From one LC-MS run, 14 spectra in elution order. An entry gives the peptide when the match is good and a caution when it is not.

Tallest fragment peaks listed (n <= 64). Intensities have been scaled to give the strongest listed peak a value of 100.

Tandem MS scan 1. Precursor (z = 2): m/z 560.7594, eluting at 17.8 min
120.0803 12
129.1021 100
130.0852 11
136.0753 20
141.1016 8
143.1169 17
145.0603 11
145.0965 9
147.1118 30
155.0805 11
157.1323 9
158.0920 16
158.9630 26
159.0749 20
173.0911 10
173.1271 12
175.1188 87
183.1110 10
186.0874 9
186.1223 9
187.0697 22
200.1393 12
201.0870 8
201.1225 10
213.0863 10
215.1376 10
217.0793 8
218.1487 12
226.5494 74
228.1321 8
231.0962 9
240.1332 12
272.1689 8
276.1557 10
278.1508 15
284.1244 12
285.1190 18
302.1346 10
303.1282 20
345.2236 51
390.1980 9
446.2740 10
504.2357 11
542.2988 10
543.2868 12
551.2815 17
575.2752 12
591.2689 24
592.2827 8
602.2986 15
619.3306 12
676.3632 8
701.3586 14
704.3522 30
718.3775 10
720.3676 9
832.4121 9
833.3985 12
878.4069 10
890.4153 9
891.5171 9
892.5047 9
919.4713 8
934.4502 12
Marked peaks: 175.12 y1, 504.24 y4, 591.27 y5, 704.35 y6, 833.40 y7, 934.45 y8, 187.07 b2, 158.09 y1-NH3, 159.07 a2
Hits:
1. GETELSAEER 90%
Matched intensity: 22%

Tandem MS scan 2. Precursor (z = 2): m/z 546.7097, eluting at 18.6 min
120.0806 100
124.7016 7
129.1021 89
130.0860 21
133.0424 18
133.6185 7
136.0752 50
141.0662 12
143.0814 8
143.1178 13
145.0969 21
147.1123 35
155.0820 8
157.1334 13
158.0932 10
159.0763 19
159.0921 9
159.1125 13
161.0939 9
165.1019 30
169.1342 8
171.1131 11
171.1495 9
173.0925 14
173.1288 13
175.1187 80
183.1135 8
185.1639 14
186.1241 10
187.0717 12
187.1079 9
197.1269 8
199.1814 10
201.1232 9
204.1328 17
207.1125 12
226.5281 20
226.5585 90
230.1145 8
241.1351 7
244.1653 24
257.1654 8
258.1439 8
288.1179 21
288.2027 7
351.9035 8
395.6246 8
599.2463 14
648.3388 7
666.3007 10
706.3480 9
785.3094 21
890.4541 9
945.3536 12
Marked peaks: no assignments
Hits: not identified

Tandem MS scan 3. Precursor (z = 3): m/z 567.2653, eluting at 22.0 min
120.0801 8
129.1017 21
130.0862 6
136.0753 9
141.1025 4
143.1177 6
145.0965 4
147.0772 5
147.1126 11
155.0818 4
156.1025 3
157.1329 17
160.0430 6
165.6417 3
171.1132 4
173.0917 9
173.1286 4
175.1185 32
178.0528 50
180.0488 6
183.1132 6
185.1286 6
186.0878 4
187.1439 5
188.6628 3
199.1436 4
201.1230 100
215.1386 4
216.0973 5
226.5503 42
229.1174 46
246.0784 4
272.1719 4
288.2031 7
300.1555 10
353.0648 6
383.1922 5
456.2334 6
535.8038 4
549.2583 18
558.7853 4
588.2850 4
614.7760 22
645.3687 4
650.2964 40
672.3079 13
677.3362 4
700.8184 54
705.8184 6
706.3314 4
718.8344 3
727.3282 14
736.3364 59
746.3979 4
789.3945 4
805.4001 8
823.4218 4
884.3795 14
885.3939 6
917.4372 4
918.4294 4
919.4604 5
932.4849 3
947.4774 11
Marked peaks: no assignments
Hits: none found

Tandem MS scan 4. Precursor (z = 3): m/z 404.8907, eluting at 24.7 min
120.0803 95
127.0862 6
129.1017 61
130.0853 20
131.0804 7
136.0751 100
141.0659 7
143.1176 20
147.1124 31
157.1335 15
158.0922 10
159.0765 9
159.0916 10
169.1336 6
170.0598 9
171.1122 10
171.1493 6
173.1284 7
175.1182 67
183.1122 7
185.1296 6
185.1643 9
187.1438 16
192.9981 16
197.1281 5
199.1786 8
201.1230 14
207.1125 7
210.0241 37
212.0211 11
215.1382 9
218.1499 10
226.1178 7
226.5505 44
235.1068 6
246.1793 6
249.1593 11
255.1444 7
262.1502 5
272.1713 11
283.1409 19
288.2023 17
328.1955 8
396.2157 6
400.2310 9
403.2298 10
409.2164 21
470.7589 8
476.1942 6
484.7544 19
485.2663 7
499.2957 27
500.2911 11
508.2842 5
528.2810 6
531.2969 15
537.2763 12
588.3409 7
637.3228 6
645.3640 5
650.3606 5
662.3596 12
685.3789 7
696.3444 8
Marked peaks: no assignments
Hits: not identified

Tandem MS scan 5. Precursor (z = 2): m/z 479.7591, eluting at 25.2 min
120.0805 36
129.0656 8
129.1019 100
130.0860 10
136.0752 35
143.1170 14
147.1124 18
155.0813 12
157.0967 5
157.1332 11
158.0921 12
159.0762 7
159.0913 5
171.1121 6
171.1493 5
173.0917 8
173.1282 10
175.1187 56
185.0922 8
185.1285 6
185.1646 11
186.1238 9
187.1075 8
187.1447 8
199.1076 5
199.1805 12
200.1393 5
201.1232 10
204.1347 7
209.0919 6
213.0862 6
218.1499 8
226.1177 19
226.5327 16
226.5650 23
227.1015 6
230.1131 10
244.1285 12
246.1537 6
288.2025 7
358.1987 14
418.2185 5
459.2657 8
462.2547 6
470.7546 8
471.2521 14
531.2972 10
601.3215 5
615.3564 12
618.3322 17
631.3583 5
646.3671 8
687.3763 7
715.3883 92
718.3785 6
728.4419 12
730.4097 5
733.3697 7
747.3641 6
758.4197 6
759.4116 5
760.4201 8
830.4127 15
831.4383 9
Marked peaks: 175.12 y1, 418.22 y3, 531.30 y4, 618.33 y5, 715.39 y6, 358.20 y6²⁺, 830.41 y7, 244.13 b2, 158.09 y1-NH3, 226.12 b2-H2O, 227.10 b2-NH3, 470.75 p-H2O²⁺, 159.09 imm. W
Hits:
1. KDPSLGWR 95%
Matched intensity: 32%

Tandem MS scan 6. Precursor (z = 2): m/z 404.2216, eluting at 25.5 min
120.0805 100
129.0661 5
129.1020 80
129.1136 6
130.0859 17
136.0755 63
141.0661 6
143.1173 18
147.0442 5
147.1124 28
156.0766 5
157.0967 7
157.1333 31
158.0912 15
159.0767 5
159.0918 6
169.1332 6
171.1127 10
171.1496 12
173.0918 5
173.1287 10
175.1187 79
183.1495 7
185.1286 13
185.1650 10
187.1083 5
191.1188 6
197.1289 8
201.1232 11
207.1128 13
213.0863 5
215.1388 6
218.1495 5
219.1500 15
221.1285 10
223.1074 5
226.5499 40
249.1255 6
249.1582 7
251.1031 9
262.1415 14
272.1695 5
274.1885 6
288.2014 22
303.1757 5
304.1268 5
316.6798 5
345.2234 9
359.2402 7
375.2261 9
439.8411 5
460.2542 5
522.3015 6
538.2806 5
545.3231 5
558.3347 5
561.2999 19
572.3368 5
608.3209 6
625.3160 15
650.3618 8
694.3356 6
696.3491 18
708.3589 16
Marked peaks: no assignments
Hits: unassigned

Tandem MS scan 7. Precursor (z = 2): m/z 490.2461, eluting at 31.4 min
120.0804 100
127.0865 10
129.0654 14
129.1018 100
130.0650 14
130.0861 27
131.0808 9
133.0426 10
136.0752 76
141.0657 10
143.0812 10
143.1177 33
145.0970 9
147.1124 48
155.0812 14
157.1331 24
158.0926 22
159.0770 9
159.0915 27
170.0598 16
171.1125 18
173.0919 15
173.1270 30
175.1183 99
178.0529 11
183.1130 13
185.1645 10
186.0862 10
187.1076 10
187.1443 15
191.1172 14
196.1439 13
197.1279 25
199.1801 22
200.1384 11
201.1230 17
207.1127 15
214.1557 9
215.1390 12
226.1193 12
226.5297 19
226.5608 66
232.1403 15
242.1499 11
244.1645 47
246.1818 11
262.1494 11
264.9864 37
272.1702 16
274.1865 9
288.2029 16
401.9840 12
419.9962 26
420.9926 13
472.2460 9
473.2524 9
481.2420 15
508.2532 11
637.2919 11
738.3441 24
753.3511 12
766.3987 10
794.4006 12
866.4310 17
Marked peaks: 175.12 y1, 232.14 y2, 508.25 y4, 637.29 y5, 738.34 y6, 242.15 b2, 472.25 b4, 158.09 y1-NH3, 214.16 a2, 481.24 p-H2O²⁺, 120.08 imm. F
Hits:
1. QLTEEFGR 60%

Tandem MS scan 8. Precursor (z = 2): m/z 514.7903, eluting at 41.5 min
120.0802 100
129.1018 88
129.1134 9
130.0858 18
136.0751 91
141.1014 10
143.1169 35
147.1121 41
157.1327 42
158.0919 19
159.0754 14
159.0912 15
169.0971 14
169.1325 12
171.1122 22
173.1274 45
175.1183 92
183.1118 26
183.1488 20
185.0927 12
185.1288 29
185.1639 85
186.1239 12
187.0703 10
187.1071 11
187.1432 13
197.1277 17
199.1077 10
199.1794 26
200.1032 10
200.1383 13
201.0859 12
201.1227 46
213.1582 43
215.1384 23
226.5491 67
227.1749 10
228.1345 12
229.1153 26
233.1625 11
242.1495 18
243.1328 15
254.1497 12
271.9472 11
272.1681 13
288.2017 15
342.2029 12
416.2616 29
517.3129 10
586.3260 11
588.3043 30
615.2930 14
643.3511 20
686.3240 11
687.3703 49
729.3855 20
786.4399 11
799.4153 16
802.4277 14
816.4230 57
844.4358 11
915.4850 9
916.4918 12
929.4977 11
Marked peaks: 175.12 y1, 416.26 y4, 588.30 y6, 687.37 y7, 816.42 y8, 929.50 y9, 213.16 b2, 342.20 b3, 158.09 y1-NH3, 185.16 a2, 242.15 internal-GIA, 129.11 imm. R
Hits:
1. VLEVGDGIAR 90%
Matched intensity: 28%

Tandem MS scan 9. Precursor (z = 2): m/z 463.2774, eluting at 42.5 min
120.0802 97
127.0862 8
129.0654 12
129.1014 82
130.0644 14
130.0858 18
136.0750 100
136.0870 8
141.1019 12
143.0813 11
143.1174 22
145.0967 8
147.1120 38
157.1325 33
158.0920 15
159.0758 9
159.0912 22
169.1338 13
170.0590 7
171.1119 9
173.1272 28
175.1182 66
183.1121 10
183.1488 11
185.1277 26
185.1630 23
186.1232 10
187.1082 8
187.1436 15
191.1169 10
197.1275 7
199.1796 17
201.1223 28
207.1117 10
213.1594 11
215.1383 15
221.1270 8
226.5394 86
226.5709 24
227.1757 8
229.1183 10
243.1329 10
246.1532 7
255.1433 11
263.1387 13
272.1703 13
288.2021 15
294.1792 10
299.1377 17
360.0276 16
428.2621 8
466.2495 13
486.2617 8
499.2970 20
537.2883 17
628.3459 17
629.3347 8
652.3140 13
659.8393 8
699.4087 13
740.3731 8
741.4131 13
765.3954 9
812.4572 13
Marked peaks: 175.12 y1, 272.17 y2, 428.26 y4, 499.30 y5, 628.35 y6, 812.46 y8, 185.13 b2, 158.09 y1-NH3, 255.14 y2-NH3, 157.13 a2
Hits:
1. LALEAGVPR 95%
Matched intensity: 18%
Likely co-fragmented peptide: YYVTVIDAPGHR [z=3] - 466.25 y4, 537.29 y5, 652.31 y6, 765.40 y7

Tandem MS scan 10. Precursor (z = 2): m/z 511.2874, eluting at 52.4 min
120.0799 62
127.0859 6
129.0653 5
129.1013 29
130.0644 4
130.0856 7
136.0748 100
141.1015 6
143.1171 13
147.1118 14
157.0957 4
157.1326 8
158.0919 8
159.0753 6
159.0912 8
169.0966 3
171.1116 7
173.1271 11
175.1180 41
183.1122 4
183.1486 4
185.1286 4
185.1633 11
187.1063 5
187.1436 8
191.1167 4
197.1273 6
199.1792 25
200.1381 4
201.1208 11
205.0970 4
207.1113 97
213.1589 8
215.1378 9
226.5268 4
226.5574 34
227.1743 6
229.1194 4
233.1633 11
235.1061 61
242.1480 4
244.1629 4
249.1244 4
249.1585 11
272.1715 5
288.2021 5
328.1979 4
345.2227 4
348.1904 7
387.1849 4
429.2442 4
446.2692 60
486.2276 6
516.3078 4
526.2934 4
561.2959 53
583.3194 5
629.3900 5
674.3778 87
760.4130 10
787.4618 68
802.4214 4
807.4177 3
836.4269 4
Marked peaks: 175.12 y1, 288.20 y2, 345.22 y3, 446.27 y4, 561.30 y5, 674.38 y6, 787.46 y7, 235.11 b2, 348.19 b3, 158.09 y1-NH3, 328.20 y3-NH3, 429.24 y4-NH3, 207.11 a2, 143.12 internal-GI-CO, 159.08 internal-TG, 171.11 internal-GI, 199.18 internal-II-CO, 227.17 internal-II, 387.18 internal-IDTG, 136.07 imm. Y
Hits:
1. AYIIDTGIR 98%
Matched intensity: 64%

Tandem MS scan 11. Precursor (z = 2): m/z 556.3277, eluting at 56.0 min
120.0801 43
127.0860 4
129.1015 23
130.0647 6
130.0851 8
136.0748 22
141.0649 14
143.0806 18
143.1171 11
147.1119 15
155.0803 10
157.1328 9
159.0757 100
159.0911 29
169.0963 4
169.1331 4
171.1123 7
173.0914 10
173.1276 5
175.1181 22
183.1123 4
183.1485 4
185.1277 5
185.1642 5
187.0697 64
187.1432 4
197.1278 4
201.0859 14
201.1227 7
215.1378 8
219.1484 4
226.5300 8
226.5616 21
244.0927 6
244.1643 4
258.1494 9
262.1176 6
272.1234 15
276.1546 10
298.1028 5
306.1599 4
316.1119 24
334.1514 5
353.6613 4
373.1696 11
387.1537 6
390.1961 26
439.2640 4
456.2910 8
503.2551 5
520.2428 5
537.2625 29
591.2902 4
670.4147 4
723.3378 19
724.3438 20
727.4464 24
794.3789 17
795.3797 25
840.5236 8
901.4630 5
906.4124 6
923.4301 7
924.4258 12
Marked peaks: 175.12 y1, 456.29 y4, 670.41 y6, 727.45 y7, 840.52 y8, 143.08 b2, 272.12 b3, 439.26 y4-NH3
Hits:
1. AAELGITPLAR 45%
2. AAELGLTPLAR 45%
Mass alone cannot separate the I and L versions.

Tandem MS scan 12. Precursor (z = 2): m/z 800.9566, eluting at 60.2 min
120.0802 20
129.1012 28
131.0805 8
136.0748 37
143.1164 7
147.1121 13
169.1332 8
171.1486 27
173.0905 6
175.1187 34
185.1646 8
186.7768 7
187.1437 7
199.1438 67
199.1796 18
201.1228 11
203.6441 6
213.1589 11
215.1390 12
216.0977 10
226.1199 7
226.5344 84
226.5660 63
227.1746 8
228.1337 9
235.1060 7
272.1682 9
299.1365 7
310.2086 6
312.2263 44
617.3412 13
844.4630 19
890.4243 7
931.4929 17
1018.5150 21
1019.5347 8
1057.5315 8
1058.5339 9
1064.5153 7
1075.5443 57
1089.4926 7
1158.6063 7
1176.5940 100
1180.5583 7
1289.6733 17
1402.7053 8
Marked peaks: no assignments
Hits: not identified

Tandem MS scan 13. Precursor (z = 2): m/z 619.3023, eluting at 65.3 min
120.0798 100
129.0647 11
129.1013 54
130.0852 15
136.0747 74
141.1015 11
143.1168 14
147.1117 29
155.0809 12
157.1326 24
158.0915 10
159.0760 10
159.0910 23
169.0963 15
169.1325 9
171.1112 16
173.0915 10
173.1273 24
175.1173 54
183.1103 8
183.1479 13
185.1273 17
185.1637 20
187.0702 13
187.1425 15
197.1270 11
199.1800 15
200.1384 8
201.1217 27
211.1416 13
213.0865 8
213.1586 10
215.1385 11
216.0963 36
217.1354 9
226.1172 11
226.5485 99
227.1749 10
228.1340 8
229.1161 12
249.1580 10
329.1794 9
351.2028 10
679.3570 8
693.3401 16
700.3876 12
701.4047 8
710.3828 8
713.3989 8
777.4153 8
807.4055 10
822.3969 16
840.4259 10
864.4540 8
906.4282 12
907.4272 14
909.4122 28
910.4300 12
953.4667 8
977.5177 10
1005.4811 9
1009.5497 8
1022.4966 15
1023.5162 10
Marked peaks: 175.12 y1, 693.34 y5, 909.41 y7, 1022.50 y8, 216.10 b2, 329.18 b3, 158.09 y1-NH3, 120.08 imm. F, 159.09 imm. W
Hits:
1. TNLSEWANFR 80%

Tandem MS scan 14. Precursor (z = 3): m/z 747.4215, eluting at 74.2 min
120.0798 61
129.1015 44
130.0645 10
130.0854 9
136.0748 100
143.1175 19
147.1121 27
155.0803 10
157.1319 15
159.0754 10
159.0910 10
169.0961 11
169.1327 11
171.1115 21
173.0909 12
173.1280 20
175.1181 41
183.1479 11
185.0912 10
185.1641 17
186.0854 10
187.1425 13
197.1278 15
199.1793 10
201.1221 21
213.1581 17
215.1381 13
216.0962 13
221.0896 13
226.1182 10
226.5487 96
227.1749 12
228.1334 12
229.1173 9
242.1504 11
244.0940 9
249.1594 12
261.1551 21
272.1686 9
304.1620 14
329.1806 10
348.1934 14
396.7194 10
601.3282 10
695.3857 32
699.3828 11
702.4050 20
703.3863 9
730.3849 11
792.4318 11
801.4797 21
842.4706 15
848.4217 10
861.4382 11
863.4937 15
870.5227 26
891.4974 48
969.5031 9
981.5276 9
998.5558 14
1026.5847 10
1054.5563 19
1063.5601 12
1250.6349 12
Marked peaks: 147.11 y1, 261.16 y2, 702.41 y6, 801.48 y7, 695.39 b6, 348.19 b6²⁺, 792.43 b7, 396.72 b7²⁺, 891.50 b8, 1054.56 b9, 129.10 y1-H2O, 130.09 y1-NH3, 175.12 b3-H2O²⁺, 981.53 b18-H2O²⁺, 329.18 internal-SQL, 136.07 imm. Y
Hits:
1. RPLVNDPVYGSQLVTQLVNK 90%
Matched intensity: 37%

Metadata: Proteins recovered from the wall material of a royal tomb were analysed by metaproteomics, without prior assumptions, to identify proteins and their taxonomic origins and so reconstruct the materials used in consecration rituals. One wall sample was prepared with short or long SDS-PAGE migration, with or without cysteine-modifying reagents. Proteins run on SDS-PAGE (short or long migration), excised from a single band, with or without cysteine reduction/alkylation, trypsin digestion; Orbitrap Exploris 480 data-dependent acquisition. Recorded for this sample: material: tomb wall material. The protease used was trypsin. The data come from Orbitrap Exploris 480.